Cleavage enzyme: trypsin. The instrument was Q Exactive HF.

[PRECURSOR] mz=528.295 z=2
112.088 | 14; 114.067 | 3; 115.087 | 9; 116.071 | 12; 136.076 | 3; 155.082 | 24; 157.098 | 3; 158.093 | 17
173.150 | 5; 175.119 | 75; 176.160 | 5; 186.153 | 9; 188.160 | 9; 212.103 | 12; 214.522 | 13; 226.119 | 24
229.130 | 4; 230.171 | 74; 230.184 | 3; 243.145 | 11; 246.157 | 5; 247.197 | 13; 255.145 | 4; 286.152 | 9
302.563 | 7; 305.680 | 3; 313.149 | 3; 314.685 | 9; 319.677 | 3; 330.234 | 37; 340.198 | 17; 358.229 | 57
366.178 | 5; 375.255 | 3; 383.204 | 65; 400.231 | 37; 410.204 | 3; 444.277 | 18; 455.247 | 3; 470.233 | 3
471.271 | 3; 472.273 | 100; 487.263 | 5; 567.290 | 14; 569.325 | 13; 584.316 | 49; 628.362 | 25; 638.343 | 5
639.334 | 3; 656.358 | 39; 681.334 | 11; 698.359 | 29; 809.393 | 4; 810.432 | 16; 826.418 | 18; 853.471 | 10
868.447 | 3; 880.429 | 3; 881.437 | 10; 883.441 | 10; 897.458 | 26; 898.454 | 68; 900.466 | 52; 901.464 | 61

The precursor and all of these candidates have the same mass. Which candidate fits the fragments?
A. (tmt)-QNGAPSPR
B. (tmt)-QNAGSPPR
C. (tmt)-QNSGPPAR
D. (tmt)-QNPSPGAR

(tmt)-QNPSPGAR, listed as D. Matched b and y ions stand at 5 for A, 5 for B, 7 for C and 11 for D.

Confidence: confident, 99%
Ion assignments:
112.088	immonium R-NH3
155.082	internal PG
158.093	y1-NH3
175.119	y1
212.103	internal NP
226.119	internal PGA
229.130	y2-NH3
230.171	intact tag
246.157	y2
286.152	y3-NH3
313.149	internal SPGA
330.234	a1
358.229	b1
383.204	y4-NH3
400.231	y4
410.204	internal PSPGA
444.277	a2
455.247	b2-NH3
470.233	y5-NH3
472.273	b2
487.263	y5
567.290	y6-NH3
569.325	b3
584.316	y6
628.362	a4
638.343	b4-H2O
639.334	b4-NH3
656.358	b4
681.334	y7-NH3
698.359	y7
810.432	b6